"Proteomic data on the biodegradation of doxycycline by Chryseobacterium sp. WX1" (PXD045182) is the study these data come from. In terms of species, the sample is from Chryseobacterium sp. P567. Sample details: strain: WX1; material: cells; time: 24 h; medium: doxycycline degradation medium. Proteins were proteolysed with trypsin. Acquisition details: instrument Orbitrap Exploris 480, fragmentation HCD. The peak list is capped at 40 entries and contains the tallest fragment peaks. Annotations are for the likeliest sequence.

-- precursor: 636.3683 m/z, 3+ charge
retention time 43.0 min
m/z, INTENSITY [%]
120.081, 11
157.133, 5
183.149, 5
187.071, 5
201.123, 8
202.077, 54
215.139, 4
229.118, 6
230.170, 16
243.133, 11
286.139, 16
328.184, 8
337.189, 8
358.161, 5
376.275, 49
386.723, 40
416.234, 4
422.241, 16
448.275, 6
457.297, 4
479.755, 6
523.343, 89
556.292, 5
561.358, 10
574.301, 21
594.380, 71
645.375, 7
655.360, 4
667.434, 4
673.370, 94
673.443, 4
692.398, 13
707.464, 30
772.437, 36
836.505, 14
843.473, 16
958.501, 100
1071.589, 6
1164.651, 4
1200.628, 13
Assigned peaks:
376.275	y1
523.343	y2
594.380	y3
707.464	y4
836.505	y5
416.234	b2
574.301	b4
673.370	b5
772.437	b6
843.473	b7
958.501	b8
1071.589	b9
1200.628	b10
556.292	b4-H2O
655.360	b5-H2O
645.375	a5
187.071	internal EG
201.123	internal TV
215.139	internal LE-CO
229.118	internal DL
243.133	internal LE
286.139	internal VAD
358.161	internal DLE
120.081	imm(F)
230.170	cleaved tag
Best match: [+229.1629]-GEGTVVADLELAFK[+229.1629] - 0.99
Modifications: a TMT 6/10/11-plex tag on the N-terminus and a TMT 6/10/11-plex tag on K14 | Mass error: +0.7 ppm | Matched intensity: 77% | Neutral mass: 1906.083 Da